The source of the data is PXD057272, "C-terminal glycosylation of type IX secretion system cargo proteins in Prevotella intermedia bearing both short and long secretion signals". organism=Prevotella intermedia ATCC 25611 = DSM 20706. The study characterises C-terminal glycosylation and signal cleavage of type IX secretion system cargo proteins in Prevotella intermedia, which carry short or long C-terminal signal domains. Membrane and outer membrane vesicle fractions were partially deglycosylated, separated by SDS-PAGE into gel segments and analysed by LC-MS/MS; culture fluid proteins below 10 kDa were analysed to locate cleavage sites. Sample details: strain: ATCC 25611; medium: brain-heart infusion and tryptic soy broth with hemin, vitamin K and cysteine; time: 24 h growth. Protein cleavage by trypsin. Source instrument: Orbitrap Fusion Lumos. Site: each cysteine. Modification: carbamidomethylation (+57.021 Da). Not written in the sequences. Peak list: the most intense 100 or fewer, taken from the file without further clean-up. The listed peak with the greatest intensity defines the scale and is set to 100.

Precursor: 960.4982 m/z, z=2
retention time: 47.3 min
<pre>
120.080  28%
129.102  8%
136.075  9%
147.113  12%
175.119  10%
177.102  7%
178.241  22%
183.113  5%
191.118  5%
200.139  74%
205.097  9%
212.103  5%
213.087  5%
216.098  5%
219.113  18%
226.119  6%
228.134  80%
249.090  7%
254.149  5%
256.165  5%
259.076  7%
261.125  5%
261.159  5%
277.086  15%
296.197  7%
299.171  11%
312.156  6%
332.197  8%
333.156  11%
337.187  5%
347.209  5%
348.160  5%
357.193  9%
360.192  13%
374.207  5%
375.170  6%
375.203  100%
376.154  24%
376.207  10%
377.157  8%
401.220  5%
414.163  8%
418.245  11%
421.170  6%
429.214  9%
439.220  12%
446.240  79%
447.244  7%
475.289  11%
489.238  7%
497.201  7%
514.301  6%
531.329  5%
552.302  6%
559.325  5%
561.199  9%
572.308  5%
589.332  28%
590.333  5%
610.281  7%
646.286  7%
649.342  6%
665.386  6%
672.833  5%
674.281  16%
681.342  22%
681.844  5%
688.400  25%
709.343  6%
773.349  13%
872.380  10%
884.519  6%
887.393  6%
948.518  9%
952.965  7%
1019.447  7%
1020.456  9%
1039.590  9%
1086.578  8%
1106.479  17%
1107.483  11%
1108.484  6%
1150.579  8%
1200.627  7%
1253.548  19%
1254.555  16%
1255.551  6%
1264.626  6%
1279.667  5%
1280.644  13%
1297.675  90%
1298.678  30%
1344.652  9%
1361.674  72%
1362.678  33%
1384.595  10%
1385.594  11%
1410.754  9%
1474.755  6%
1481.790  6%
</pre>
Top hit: NIFAIPNSDM[Oxidation]IVNTNLK - 99%
PTMs: oxidation on M10 | Calculated monoisotopic mass: 1918.9822 Da | Error: -0.2 ppm | Matched intensity: 68% | Bond coverage: 11 of 16 | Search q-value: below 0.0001
Peak labels: 120.080 imm F, 129.102 y1-H2O, 147.113 y1, 191.118 int(FA-CO), 200.139 a2, 212.103 int(PN), 216.098 int(NT), 219.113 int(FA), 228.134 b2, 261.125 int(M[Oxidation]I), 261.159 int(IF), 332.197 int(IFA), 347.209 a3, 357.193 b3-H2O, 360.192 int(M[Oxidation]IV), 375.203 b3, 376.207 b3 13C, 414.163 int(PNSD), 418.245 a4, 429.214 b4-NH3, 446.240 b4, 447.244 b4 13C, 475.289 y4, 531.329 a5, 559.325 b5, 561.199 int(PNSDM[Oxidation]), 572.308 y5-NH3, 589.332 y5, 590.333 y5 13C, 649.342 y12-CH4SO++, 672.833 y12-NH3++, 674.281 int(PNSDM[Oxidation]I), 681.342 y12++, 681.844 y12++ 13C, 688.400 y6, 884.519 y8-CH4SO, 948.518 y8, 1086.578 y10-CH4SO, 1150.579 y10, 1200.627 y11-CH4SO, 1264.626 y11, 1297.675 y12-CH4SO, 1298.678 y12-CH4SO 13C, 1344.652 y12-NH3, 1361.674 y12, 1362.678 y12 13C, 1410.754 y13-CH4SO, 1474.755 y13, 1481.790 y14-CH4SO
Probable co-eluting peptide: M[Oxidation]EVLM[Oxidation]ENPYILIYEK/2 at m/z 958.97, with 277.086 b2, 376.154 b3, 439.220 y3, 489.238 b4, 552.302 y4, 665.386 y5